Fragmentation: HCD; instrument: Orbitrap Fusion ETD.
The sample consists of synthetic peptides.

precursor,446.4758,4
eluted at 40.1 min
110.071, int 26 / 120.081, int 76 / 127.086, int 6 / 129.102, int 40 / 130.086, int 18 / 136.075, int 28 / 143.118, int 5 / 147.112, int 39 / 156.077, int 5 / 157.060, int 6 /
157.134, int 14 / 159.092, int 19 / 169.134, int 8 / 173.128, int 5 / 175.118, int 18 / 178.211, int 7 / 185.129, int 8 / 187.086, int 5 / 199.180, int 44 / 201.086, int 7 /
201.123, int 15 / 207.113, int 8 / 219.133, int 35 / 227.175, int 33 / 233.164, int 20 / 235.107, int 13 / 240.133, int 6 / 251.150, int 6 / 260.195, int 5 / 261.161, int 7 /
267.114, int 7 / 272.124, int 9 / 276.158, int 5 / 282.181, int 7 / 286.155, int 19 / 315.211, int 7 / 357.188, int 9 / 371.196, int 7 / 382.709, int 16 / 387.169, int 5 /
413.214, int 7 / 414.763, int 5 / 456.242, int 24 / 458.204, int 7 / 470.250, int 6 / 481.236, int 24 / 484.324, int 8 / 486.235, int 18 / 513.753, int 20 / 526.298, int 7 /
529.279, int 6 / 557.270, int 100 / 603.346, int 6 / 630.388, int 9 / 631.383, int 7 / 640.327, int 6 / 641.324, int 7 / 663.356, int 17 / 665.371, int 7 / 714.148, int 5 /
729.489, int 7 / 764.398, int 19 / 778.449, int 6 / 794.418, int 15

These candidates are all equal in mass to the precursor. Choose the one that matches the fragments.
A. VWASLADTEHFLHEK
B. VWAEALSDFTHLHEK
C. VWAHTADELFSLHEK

VWAEALSDFTHLHEK, candidate B.

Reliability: 0.99
Interpreted peaks: 147.11 = y1; 276.16 = y2; 413.21 = y3; 207.11 = y3(2+); 526.30 = y4; 663.36 = y5; 764.40 = y6; 382.71 = y6(2+); 456.24 = y7(2+); 513.75 = y8(2+); 286.16 = b2; 357.19 = b3; 486.24 = b4; 557.27 = b5; 129.10 = y1-H2O; 130.09 = y1-NH3; 640.33 = y11-H2O(2+); 529.28 = a5; 157.13 = internal AL-CO; 173.13 = internal LS-CO; 185.13 = internal AL; 201.09 = internal AE; 201.12 = internal LS; 251.15 = internal HL; 272.12 = internal AEA; 387.17 = internal WAE; 458.20 = internal WAEA; 110.07 = imm. H; 120.08 = imm. F; 159.09 = imm. W